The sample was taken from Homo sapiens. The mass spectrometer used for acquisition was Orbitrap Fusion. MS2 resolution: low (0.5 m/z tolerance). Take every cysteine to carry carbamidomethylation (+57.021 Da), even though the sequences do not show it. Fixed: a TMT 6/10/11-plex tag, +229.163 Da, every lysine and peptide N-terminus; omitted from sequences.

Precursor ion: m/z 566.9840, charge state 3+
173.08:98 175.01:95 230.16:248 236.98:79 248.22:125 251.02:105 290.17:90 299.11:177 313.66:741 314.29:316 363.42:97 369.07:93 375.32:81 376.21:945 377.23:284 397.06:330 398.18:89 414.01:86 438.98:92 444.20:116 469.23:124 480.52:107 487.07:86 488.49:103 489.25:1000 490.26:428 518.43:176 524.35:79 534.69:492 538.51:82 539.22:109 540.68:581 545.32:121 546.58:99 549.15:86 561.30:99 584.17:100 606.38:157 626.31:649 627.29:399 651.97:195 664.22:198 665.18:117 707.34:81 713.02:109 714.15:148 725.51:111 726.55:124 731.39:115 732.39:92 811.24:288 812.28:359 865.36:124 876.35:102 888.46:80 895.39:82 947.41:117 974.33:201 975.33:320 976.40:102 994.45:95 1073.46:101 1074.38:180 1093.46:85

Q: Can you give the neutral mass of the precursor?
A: Multiplying (m/z − 1.00728) by 3 gives a neutral mass of 1697.930 Da.

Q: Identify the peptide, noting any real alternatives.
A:
* S[Phospho]PLGFYVHLK [0.99]

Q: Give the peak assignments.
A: 313.66 y3 2+, 369.07 a1, 376.21 y1, 377.23 y1 iso1, 397.06 b1, 398.18 b1 iso1, 489.25 y2, 490.26 y2 iso1, 518.43 y6 2+, 534.69 precursor-H3PO4 3+, 626.31 y3, 651.97 y9 2+, 664.22 b4, 707.34 y4-H2O, 725.51 y4, 811.24 b5, 876.35 b6-H3PO4, 888.46 y5, 974.33 b6, 1073.46 b7

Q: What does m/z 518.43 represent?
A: m/z 518.43 = y6 2+; the last 6 residues (FYVHLK), charge 2+.

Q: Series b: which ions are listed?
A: b1, b4, b5, b6 and b7.

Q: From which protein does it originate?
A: RNA-binding protein 12B (RBM12B, Q8IXT5), residues 280 to 289.

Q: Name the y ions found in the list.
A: y1, y2, y3, y4, y5, y6 and y9.